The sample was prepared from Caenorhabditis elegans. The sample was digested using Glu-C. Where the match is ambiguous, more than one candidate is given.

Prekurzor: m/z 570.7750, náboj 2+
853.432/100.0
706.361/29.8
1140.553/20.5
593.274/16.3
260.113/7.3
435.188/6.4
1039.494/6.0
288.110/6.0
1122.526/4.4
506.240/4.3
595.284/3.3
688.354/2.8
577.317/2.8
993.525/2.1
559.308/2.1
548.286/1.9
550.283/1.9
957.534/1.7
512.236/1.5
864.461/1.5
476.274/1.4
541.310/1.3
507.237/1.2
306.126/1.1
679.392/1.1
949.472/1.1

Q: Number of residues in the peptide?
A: Length: 9 residues.

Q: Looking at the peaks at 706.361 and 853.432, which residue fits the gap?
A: Delta = 147.071; match: phenylalanine (F) (residue mass 147.068).

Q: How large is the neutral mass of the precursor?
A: A neutral mass of 1139.535 Da follows from (m/z − 1.00728) × 2.

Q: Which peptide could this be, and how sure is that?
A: {"TWFLSKTEE": "probable"}

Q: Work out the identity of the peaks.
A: 506.24 y4; 593.27 y5; 706.36 y6; 853.43 y7; 1039.49 y8; 548.29 b4; 864.46 b7; 688.35 y6-H2O; 1140.55 prec

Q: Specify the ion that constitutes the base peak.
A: The ion y7 accounts for m/z 853.432: the last 7 residues (FLSKTEE), charge 1+.

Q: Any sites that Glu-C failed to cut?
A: Count: 1. Location: after E8.